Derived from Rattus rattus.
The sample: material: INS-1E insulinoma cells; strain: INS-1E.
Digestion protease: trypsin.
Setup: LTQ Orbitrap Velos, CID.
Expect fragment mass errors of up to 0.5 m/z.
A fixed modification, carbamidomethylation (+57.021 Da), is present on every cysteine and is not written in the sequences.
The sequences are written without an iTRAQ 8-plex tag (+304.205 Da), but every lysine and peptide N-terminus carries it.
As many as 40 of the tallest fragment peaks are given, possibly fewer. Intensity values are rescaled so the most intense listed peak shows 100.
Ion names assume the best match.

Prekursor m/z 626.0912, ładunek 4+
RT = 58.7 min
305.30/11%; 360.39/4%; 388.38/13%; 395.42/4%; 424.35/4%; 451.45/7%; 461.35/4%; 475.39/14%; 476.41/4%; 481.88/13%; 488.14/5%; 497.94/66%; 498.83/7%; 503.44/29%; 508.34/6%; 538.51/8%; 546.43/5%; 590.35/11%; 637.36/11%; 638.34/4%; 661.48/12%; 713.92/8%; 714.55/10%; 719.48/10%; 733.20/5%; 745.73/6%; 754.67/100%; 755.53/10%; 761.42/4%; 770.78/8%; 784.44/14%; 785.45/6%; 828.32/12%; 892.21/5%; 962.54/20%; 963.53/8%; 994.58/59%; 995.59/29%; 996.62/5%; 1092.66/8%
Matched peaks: 508.34 -> y4; 637.36 -> y5; 784.44 -> y6; 994.58 -> y8; 497.94 -> y8^2; 713.92 -> y9^2; 770.78 -> y10^2; 828.32 -> y11^2; 892.21 -> y12^2; 475.39 -> b2; 590.35 -> b3; 719.48 -> b4; 962.54 -> b6; 481.88 -> b6^2; 538.51 -> b7^2; 754.67 -> b8^2; 476.41 -> b2 13C; 638.34 -> y5 13C; 785.45 -> y6 13C; 963.53 -> b6 13C; 995.59 -> y8 13C
Best hit: GLDEQDLKPLFEEFGR
Confidence: 0.99
Explained intensity: 73%
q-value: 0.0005
Precursor neutral mass: 2500.336 Da
Residues the ladder does not order: G1-L2, P9-L10, E13-R16